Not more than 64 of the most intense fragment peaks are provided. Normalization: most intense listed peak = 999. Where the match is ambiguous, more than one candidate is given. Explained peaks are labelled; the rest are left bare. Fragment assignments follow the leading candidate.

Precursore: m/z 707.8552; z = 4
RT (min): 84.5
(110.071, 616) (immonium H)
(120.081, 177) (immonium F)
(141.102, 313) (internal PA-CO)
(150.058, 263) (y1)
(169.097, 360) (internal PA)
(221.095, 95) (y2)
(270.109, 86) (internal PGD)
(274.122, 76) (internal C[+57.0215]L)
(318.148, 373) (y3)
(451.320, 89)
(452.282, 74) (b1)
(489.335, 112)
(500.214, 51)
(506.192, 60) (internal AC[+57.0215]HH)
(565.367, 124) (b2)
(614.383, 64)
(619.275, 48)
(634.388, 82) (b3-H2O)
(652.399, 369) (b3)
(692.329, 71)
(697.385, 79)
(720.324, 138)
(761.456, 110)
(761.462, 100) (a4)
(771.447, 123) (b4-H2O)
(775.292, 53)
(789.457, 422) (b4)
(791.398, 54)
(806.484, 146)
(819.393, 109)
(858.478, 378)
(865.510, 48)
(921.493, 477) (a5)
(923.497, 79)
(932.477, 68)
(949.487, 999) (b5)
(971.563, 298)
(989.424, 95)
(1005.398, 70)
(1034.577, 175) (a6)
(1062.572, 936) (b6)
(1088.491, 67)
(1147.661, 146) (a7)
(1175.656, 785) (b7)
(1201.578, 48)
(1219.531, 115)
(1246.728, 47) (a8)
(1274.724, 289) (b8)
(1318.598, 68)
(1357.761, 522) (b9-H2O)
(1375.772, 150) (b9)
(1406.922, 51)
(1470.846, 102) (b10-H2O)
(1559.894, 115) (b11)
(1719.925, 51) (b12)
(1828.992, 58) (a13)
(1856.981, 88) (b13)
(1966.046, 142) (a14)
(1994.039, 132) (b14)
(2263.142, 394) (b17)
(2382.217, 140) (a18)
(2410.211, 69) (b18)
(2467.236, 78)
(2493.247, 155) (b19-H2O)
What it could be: {"[+304.2071]-FLSHC[+57.0215]LLVTLAC[+57.0215]HHPGDFTPAM": 0.99}
PTMs: a TMTpro tag on the N-terminus, carbamidomethylation on C5 and carbamidomethylation on C12; Calculated monoisotopic mass: 2827.3933 Da; Share of listed intensity explained: 79%; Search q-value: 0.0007; Measured neutral mass: 2827.392 Da; Specificity: one end was not made by the enzyme; Residues whose order the peaks leave open: L10-A11, P15-D17

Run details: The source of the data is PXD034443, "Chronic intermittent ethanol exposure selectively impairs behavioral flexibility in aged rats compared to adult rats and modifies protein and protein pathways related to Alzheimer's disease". Species of origin: Rattus norvegicus. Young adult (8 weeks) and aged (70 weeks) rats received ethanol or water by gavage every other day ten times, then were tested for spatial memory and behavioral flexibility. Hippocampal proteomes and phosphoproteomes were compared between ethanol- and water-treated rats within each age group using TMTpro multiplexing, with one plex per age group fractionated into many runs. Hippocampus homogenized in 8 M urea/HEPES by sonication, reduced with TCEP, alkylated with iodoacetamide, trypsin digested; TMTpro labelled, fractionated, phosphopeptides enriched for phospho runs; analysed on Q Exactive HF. Digest: trypsin. Data were collected on Q Exactive HF.